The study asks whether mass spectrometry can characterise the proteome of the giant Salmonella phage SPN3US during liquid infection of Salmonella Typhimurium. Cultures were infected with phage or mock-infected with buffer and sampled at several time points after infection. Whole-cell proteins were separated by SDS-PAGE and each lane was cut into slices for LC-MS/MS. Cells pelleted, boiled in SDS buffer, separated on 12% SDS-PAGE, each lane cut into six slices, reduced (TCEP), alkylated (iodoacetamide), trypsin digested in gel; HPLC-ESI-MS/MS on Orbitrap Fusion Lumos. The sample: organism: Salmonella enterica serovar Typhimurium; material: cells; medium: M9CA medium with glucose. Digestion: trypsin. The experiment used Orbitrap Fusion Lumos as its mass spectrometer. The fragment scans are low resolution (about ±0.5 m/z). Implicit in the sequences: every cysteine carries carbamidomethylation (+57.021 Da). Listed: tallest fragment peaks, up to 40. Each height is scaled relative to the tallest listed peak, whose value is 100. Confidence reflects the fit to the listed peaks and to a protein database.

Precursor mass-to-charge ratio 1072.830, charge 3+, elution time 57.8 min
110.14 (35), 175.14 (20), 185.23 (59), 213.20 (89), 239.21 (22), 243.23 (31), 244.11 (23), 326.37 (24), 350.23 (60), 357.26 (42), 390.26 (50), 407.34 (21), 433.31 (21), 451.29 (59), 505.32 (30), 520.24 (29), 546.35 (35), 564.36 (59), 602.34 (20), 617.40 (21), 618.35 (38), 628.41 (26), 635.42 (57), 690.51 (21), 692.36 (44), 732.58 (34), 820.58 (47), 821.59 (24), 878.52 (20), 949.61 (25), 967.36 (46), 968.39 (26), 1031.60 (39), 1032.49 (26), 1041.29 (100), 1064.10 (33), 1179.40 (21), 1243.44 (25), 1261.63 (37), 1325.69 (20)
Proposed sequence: LVIENYPQGESEMVTM[Oxidation]PNHPNKPEM[Oxidation]GSR (confidence 50%); LVIENYPQGESEM[Oxidation]VTMPNHPNKPEM[Oxidation]GSR (confidence 40%)
The fragments leave the site open.
Precursor neutral mass: 3215.468 Da
Annotation for the first candidate:
110.14 35 imm(H)
175.14 20 y1
185.23 59 a2
213.20 89 b2
239.21 22 ?
243.23 31 ?
244.11 23 ?
326.37 24 b3
350.23 60 ?
357.26 42 ?
390.26 50 ?
407.34 21 ?
433.31 21 ?
451.29 59 ?
505.32 30 ?
520.24 29 ?
546.35 35 ?
564.36 59 ?
602.34 20 ?
617.40 21 ?
618.35 38 ?
628.41 26 ?
635.42 57 ?
690.51 21 y12^2+
692.36 44 y6
732.58 34 b6
820.58 47 y7
821.59 24 y7 isotope
878.52 20 ?
949.61 25 ?
967.36 46 ?
968.39 26 ?
1031.60 39 y9
1032.49 26 y9 isotope
1041.29 100 ?
1064.10 33 ?
1179.40 21 ?
1243.44 25 y22^2+
1261.63 37 ?
1325.69 20 ?